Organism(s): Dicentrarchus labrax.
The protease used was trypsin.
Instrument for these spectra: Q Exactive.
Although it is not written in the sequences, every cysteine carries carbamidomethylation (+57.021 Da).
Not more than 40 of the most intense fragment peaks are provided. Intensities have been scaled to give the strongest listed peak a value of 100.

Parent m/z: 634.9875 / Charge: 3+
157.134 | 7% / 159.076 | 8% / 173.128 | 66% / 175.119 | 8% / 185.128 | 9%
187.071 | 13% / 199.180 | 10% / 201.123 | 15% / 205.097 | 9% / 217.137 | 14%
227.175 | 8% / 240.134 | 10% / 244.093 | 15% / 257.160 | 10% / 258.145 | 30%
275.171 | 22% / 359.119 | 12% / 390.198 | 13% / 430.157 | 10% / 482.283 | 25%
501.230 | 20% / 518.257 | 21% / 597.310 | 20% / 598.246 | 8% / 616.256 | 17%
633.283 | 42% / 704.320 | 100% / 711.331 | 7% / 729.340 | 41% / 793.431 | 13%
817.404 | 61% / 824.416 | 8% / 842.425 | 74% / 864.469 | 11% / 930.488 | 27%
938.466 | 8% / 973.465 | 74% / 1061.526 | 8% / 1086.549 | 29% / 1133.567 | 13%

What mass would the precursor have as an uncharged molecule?
Neutral mass = 3 × (m/z − 1.00728) = 1901.941 Da.

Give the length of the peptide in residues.
Residues: 16.

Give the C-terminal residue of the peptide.
Lysine, symbol K.

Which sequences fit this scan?
  KEQDDLLMLLADQDQK | 99%

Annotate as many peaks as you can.
internal LA-CO 157.13; internal AD-CO 159.08; internal LA 185.13; internal AD 187.07; internal LL-CO 199.18; internal LL 227.18; b2-H2O 240.13; internal QD 244.09; y2-H2O 257.16; b2 258.15; y2 275.17; internal QDD 359.12; y3 390.20; internal ADQD 430.16; b4 501.23; y4 518.26; b5-H2O 598.25; b5 616.26; y5 633.28; y6 704.32; b6-H2O 711.33; b6 729.34; y7 817.40; b7-H2O 824.42; b7 842.43; y8 930.49; b8 973.47; y9 1061.53; b9 1086.55